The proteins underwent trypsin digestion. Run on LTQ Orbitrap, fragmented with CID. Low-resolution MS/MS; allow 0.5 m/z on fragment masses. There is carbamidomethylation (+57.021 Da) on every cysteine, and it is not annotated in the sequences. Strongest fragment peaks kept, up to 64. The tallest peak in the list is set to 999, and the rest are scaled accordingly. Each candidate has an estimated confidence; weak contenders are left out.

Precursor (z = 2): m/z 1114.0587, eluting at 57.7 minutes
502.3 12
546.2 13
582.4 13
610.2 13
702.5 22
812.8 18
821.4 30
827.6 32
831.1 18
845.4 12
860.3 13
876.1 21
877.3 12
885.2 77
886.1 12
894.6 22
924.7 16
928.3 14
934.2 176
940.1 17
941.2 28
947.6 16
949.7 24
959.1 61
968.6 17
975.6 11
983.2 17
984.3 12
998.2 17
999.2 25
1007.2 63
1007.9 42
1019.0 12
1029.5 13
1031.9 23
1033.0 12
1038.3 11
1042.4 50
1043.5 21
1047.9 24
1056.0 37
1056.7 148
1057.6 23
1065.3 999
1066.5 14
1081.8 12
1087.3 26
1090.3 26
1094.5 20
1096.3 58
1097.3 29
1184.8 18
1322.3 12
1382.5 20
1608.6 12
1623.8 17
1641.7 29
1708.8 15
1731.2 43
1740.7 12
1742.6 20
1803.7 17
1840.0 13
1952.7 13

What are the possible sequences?
VNFPENGFLS(+79.97)PDKLSLLEK 98%

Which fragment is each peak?
y6 (702.5) | y16-H3PO4(2+) (885.2) | y16(2+) (934.2) | p-H3PO4(2+) (1065.3) | b10-H3PO4 (1087.3)

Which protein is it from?
DnaJ homolog subfamily A member 1 (Dnaja1, P63037), residues 326 to 344.